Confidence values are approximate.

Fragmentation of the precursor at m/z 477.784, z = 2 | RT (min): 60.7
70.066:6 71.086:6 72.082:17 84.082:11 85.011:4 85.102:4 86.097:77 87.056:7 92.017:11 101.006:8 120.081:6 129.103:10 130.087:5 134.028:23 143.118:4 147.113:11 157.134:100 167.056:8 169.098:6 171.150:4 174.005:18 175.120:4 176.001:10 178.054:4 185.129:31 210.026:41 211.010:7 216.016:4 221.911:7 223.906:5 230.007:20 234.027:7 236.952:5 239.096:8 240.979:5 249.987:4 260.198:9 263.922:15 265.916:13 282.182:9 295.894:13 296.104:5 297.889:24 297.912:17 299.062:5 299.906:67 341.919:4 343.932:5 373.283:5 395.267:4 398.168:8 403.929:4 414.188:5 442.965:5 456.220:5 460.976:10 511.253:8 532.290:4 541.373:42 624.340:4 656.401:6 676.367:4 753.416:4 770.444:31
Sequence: ALNDPAILK
Probability: 99%
Mods: none | Monoisotopic mass: 953.5546 Da | Intensity explained: 46% | Bond coverage: 7 of 8 | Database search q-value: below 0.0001 | Observed mass: 953.553 Da | Order not fixed by the main ion series: A1-L2
Assigned peaks:
70.066 6 imm(P)
71.086 6 unassigned
72.082 17 unassigned
84.082 11 imm(K-NH3)
85.011 4 unassigned
85.102 4 unassigned
86.097 77 imm(L/I)
87.056 7 imm(N)
92.017 11 unassigned
101.006 8 unassigned
120.081 6 unassigned
129.103 10 y1-H2O
130.087 5 y1-NH3
134.028 23 unassigned
143.118 4 unassigned
147.113 11 y1
157.134 100 a2
167.056 8 unassigned
169.098 6 unassigned
171.150 4 unassigned
174.005 18 unassigned
175.120 4 unassigned
176.001 10 unassigned
178.054 4 unassigned
185.129 31 b2
210.026 41 unassigned
211.010 7 unassigned
216.016 4 unassigned
221.911 7 unassigned
223.906 5 unassigned
230.007 20 unassigned
234.027 7 unassigned
236.952 5 unassigned
239.096 8 unassigned
240.979 5 unassigned
249.987 4 unassigned
260.198 9 y2
263.922 15 unassigned
265.916 13 unassigned
282.182 9 int(PAI)
295.894 13 unassigned
296.104 5 unassigned
297.889 24 unassigned
297.912 17 unassigned
299.062 5 unassigned
299.906 67 unassigned
341.919 4 unassigned
343.932 5 unassigned
373.283 5 y3
395.267 4 int(PAIL)
398.168 8 int(NDPA)
403.929 4 unassigned
414.188 5 unassigned
442.965 5 unassigned
456.220 5 unassigned
460.976 10 unassigned
511.253 8 b5
532.290 4 unassigned
541.373 42 y5
624.340 4 unassigned
656.401 6 y6
676.367 4 unassigned
753.416 4 y7-NH3
770.444 31 y7

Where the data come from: The digestion used trypsin. These spectra were measured on Q Exactive.